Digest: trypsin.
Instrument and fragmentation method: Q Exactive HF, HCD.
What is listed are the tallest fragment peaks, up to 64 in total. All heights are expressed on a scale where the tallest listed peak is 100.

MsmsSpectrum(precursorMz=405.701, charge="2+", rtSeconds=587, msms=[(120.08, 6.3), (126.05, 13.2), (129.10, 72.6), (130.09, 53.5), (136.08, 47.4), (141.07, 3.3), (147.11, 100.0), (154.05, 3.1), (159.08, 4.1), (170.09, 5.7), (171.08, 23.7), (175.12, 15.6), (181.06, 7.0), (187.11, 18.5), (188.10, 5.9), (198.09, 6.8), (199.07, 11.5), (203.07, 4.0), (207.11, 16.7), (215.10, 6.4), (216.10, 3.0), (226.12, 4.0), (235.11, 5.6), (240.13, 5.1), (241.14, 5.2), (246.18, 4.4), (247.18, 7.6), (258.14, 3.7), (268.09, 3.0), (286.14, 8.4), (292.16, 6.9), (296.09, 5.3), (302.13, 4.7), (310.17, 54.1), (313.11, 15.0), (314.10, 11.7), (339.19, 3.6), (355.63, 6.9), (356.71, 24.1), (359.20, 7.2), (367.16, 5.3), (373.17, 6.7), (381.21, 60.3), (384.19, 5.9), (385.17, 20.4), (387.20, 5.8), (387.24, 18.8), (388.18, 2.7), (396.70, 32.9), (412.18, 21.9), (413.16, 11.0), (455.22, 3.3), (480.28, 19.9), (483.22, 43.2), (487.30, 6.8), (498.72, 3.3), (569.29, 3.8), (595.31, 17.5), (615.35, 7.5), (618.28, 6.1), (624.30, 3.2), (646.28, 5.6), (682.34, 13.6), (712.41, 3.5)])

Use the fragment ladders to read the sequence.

Precursor: m/z 405.701; charge: 2+; neutral mass: 809.387 Da.

y ions: C-terminus first, starting mass water plus a proton (19.018):
y1 147.11: +128.09 = K
y2 310.17: +163.06 = Y
y3 381.21: +71.04 = A
y4 480.28: +99.07 = V
y5 595.31: +115.03 = D
y6 682.34: +87.03 = S
From the end of the y ladder to the whole peptide (MH+): 128.05 = Q

Peptide: QSDVAYK | calculated mass: 809.392 Da.

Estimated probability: 99%
Peak assignments: 147.11 = y1, 129.10 = y1-18, 381.21 = y3, 310.17 = y2, 130.09 = y1-17, 136.08 = Y immonium, 483.22 = b5-18, 396.70 = parent-18^2+, 412.18 = b4-18, 480.28 = y4, 187.11 = internal DV-28, 595.31 = y5, 207.11 = internal AY-28, 313.11 = b3-18, 682.34 = y6, 314.10 = b3-17, 199.07 = b2-17, 413.16 = b4-17, 286.14 = internal DVA, 292.16 = y2-18, 198.09 = b2-18, 373.17 = internal SDVA, 215.10 = internal DV, 188.10 = a2, 646.28 = b6-18, 235.11 = internal AY, 302.13 = internal SDV, 203.07 = internal SD, 216.10 = b2